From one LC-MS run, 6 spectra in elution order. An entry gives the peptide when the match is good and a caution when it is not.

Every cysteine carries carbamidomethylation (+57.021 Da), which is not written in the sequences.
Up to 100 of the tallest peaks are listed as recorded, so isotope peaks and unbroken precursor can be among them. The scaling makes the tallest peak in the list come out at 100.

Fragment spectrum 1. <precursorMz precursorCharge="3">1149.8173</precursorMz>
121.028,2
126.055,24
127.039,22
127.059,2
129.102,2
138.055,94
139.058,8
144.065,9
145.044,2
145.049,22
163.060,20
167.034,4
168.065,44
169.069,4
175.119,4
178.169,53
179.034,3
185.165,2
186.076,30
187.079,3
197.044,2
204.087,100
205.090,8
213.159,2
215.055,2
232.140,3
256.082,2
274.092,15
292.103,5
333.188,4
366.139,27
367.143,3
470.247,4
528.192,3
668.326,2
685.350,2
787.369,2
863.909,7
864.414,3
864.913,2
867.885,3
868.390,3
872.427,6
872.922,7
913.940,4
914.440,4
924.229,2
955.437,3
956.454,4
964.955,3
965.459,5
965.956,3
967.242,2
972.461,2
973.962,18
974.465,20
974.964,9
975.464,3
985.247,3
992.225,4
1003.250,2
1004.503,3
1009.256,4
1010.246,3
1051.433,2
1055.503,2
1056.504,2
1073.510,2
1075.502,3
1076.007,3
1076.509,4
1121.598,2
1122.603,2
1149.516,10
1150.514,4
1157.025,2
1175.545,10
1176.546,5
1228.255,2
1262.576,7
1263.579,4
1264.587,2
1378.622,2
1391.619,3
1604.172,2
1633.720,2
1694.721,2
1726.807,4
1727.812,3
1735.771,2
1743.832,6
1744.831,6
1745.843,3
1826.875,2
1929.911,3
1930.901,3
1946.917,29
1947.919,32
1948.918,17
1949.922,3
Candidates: {"VLTNQESPYQNHTGR, glycosylated (about 1703 Da of glycan, composition uncertain), taking the precursor as the M+1 isotope peak": "high"}
Labelled peaks: y1 at 175.119 | y2 at 232.140 | y3 at 333.188 | y4 at 470.247 | y8 at 972.461 | b2 at 213.159 | b6 at 685.350 | y8-NH3 at 955.437 | b6-NH3 at 668.326 | a2 at 185.165 | HexNAc fragment at 138.055 | HexNAc fragment at 144.065 | HexNAc-2H2O at 168.065 | HexNAc-H2O at 186.076 | HexNAc at 204.087 | HexHexNAc at 366.139 | Hex2HexNAc at 528.192 | Y0(2+) at 872.427 | Y1(2+) at 973.962 | Y2(2+) at 1075.502 | Y0 at 1743.832 | Y1 at 1946.917 | HexNAc fragment isotope at 139.058 | HexNAc-2H2O isotope at 169.069 | HexNAc-H2O isotope at 187.079 | HexNAc isotope at 205.090 | HexHexNAc isotope at 367.143 | Y0(2+) isotope at 872.922 | Y1(2+) isotope at 974.465 | Y1(2+) 2nd isotope at 974.964 | Y1(2+) 3rd isotope at 975.464 | Y2(2+) isotope at 1076.007 | Y2(2+) 2nd isotope at 1076.509 | Y0 isotope at 1744.831 | Y0 2nd isotope at 1745.843 | Y1 isotope at 1947.919 | Y1 2nd isotope at 1948.918 | Y1 3rd isotope at 1949.922

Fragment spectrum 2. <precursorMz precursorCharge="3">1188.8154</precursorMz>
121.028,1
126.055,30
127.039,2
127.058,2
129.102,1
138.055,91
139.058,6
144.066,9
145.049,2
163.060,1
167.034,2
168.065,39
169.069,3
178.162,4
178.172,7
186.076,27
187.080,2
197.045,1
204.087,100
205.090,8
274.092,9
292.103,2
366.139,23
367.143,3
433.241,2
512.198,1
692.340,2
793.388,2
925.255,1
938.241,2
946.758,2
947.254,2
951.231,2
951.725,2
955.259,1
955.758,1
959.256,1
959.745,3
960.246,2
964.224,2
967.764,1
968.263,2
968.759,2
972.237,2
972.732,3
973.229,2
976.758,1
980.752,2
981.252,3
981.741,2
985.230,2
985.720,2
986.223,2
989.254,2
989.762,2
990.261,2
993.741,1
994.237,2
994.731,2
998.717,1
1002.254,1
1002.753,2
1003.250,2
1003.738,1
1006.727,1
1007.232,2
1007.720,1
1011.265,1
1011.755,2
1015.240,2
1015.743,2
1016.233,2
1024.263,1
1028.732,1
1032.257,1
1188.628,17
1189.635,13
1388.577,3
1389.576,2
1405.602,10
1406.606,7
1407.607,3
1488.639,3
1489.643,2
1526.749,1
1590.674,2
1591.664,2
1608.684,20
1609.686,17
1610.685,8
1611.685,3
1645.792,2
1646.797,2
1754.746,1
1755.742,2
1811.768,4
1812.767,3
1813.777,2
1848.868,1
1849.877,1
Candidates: {"DYGNYTCVATNK plus an N-glycan near 2159 Da; its composition is open": "high"}
Labelled peaks: y4 at 433.241 | y6 at 692.340 | y7 at 793.388 | y1-H2O at 129.102 | HexNAc fragment at 138.055 | HexNAc fragment at 144.066 | HexNAc-2H2O at 168.065 | HexNAc-H2O at 186.076 | HexNAc at 204.087 | HexHexNAc at 366.139 | HexHexNAcFuc at 512.198 | Y0 at 1405.602 | Y1 at 1608.684 | Y1+Fuc at 1754.746 | Y2 at 1811.768 | HexNAc fragment isotope at 139.058 | HexNAc-2H2O isotope at 169.069 | HexNAc-H2O isotope at 187.080 | HexNAc isotope at 205.090 | HexHexNAc isotope at 367.143 | Y0 isotope at 1406.606 | Y0 2nd isotope at 1407.607 | Y1 isotope at 1609.686 | Y1 2nd isotope at 1610.685 | Y1 3rd isotope at 1611.685 | Y1+Fuc isotope at 1755.742 | Y2 isotope at 1812.767 | Y2 2nd isotope at 1813.777

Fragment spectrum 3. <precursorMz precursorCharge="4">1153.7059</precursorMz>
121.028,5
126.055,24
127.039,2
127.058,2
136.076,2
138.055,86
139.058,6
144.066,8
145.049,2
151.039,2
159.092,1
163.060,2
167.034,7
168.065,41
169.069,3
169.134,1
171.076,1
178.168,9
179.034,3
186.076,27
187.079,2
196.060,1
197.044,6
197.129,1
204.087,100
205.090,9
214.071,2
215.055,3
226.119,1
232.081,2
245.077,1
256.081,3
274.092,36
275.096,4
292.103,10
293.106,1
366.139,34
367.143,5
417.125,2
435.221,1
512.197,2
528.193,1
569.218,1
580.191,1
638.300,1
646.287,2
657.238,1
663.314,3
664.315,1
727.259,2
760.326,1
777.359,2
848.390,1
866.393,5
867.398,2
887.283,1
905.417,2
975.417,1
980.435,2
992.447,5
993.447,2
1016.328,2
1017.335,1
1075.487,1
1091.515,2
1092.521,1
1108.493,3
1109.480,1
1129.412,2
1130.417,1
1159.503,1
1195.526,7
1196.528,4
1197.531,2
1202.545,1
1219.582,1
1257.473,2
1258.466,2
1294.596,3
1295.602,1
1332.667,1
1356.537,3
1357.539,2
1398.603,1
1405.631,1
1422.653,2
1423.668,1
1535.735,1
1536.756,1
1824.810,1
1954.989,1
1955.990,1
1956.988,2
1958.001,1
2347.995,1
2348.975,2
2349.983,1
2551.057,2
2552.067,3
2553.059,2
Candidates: {"VSGANPMSSNK with an N-glycan of about 3518 Da, composition not settled, taking the precursor as the M+2 isotope peak": "high"}
Labelled peaks: y4 at 435.221 | y6 at 663.314 | y7 at 777.359 | y9 at 905.417 | y10 at 992.447 | y6-NH3 at 646.287 | y7-NH3 at 760.326 | y10-NH3 at 975.417 | b3-H2O at 226.119 | HexNAc fragment at 138.055 | HexNAc fragment at 144.066 | HexNAc-2H2O at 168.065 | HexNAc-H2O at 186.076 | HexNAc at 204.087 | NeuAc-H2O at 274.092 | NeuAc at 292.103 | HexHexNAc at 366.139 | HexHexNAcFuc at 512.197 | Hex2HexNAc at 528.193 | HexHexNAcNeuAc at 657.238 | Y0 at 1091.515 | Y1 at 1294.596 | HexNAc fragment isotope at 139.058 | HexNAc-2H2O isotope at 169.069 | HexNAc-H2O isotope at 187.079 | HexNAc isotope at 205.090 | NeuAc-H2O isotope at 275.096 | NeuAc isotope at 293.106 | HexHexNAc isotope at 367.143 | y6 isotope at 664.315 | y10 isotope at 993.447 | Y0 isotope at 1092.521 | Y1 isotope at 1295.602

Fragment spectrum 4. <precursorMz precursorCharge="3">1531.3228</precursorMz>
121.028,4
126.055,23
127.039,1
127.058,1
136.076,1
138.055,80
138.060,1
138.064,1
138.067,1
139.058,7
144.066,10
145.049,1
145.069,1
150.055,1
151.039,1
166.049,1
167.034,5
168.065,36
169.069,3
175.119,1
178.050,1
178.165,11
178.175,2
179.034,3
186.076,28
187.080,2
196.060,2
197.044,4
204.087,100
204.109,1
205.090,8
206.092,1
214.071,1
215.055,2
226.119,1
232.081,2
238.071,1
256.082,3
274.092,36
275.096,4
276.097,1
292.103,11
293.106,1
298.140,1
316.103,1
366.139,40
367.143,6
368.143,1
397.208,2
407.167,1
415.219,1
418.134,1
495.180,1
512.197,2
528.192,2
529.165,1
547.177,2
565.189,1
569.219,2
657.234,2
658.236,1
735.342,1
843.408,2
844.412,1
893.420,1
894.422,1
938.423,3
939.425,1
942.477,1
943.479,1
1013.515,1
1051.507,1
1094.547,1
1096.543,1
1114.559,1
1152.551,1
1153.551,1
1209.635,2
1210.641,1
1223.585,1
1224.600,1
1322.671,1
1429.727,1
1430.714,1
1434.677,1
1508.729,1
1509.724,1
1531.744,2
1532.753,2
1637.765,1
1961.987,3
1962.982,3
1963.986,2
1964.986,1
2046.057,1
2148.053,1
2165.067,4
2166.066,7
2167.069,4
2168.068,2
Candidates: {"DVTVIEGEVATISCQVN(HexNAc6Hex6Fuc1NeuAc1)K via the M+2 peak": "high"}
Calculated monoisotopic mass: 4588.9241 Da | Intensity explained: 78% | Residues the ladder does not order: D1-V4, I5-E8, A10-I12, S13-K18
Labelled peaks: y6 at 735.342 | b4 at 415.219 | b8 at 843.408 | b9 at 942.477 | b3-H2O at 298.140 | b4-H2O at 397.208 | b11-H2O at 1096.543 | b12-H2O at 1209.635 | HexNAc fragment at 138.055 | HexNAc fragment at 144.066 | HexNAc-2H2O at 168.065 | HexNAc-H2O at 186.076 | HexNAc at 204.087 | NeuAc-H2O at 274.092 | NeuAc at 292.103 | HexHexNAc at 366.139 | HexHexNAcFuc at 512.197 | Hex2HexNAc at 528.192 | HexHexNAcNeuAc at 657.234 | Y0 at 1961.987 | Y1 at 2165.067 | HexNAc fragment isotope at 145.069 | HexNAc-2H2O isotope at 169.069 | HexNAc-H2O isotope at 187.080 | HexNAc isotope at 205.090 | HexNAc 2nd isotope at 206.092 | NeuAc-H2O isotope at 275.096 | NeuAc-H2O 2nd isotope at 276.097 | NeuAc isotope at 293.106 | HexHexNAc isotope at 367.143 | HexHexNAc 2nd isotope at 368.143 | HexHexNAcNeuAc isotope at 658.236 | b8 isotope at 844.412 | b9 isotope at 943.479 | b12-H2O isotope at 1210.641 | Y0 isotope at 1962.982 | Y0 2nd isotope at 1963.986 | Y0 3rd isotope at 1964.986 | Y1 isotope at 2166.066 | Y1 2nd isotope at 2167.069 | Y1 3rd isotope at 2168.068

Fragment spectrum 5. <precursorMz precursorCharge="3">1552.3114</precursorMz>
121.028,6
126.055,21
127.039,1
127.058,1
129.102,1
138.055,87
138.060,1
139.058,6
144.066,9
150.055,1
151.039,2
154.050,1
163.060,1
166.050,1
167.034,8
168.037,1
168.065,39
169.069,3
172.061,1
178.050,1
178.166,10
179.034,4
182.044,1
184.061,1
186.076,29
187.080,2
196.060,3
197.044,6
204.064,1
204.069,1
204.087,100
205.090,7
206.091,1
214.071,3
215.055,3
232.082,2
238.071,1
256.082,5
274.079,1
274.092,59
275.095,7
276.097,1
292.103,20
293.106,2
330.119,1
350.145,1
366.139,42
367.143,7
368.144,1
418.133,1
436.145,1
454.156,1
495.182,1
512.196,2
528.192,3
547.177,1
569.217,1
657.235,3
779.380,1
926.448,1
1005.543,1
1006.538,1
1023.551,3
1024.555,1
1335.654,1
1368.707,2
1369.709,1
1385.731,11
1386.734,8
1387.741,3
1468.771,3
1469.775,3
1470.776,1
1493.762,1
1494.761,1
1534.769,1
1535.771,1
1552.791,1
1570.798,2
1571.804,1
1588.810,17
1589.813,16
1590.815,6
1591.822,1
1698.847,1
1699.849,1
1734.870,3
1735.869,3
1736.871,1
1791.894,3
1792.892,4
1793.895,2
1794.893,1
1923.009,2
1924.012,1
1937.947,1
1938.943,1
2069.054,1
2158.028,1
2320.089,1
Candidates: unidentified

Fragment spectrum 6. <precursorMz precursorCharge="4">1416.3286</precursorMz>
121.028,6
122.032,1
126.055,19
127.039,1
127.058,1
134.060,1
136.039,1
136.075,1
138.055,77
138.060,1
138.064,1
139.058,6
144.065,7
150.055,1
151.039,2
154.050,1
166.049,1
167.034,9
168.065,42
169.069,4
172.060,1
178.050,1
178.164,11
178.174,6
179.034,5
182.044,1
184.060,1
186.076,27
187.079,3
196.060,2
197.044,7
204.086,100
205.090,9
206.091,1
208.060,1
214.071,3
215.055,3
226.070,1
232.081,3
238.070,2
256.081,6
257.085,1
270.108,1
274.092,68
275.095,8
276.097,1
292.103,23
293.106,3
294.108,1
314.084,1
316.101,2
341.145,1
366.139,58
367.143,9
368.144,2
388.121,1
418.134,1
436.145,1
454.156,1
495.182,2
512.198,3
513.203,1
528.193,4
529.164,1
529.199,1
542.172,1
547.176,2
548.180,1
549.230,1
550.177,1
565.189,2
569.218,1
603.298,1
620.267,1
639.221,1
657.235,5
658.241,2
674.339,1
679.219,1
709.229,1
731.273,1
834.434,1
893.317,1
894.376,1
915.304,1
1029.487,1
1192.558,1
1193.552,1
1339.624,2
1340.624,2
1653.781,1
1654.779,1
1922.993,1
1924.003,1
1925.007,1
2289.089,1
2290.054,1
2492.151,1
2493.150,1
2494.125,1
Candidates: none found

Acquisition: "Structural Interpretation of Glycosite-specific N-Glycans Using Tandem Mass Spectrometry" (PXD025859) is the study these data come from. Proteins reduced (DTT), alkylated (iodoacetamide), trypsin digested twice, desalted on C18/HLB; intact glycopeptides enriched by Oasis MAX and/or ZIC-HILIC in different orders; some treated with exoglycosidases; LC-MS/MS on Orbitrap Fusion Lumos with stepped collision energy. Sample conditions: organism: Mus musculus; material: brain; treatment: untreated; extract: C18 desalting, MAX then HILIC glycopeptide enrichment. The sample was digested using trypsin. Instrument = Orbitrap Fusion Lumos; fragmentation = HCD.